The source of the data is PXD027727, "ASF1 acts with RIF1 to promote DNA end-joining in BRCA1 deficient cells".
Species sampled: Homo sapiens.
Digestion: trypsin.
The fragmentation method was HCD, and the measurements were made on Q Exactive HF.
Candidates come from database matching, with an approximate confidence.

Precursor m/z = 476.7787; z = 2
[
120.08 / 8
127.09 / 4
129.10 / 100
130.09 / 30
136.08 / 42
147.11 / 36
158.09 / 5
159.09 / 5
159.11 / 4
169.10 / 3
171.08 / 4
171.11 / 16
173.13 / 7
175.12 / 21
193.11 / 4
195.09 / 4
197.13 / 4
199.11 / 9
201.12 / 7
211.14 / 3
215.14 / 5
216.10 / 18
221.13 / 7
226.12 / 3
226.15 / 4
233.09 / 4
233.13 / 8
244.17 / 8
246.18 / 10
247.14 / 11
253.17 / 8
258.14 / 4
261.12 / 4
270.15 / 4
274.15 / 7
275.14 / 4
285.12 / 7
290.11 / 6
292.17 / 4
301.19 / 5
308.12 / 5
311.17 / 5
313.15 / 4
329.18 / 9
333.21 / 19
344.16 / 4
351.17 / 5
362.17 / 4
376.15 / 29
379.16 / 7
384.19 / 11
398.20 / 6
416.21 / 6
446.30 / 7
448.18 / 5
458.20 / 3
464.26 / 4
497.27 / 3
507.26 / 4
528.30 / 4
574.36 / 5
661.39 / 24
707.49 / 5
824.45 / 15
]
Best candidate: KYSGALSVK, near certain
Modifications: none
Precursor error: +4.1 ppm
Matched intensity: 56%
Protein: Ubinuclein-1 (UBN1, Q9NPG3)
Protein positions: 238-246
Species: Homo sapiens
Order taken from the database: G4-A5
Fragment matches: 129.10 is y1-H2O+, 130.09 is y1-NH3+, 136.08 is imm Y, 147.11 is y1+, 215.14 is y4-NH3++, 216.10 is internal SGA, 246.18 is y2+, 274.15 is b2-H2O+, 275.14 is b2-NH3+, 290.11 is internal YSG-H2O, 292.17 is b2+, 308.12 is internal YSG, 329.18 is internal SGAL, 333.21 is y3+, 362.17 is b3-NH3+, 379.16 is internal YSGA, 446.30 is y4+, 507.26 is b5+, 574.36 is y6+, 661.39 is y7+, 824.45 is y8+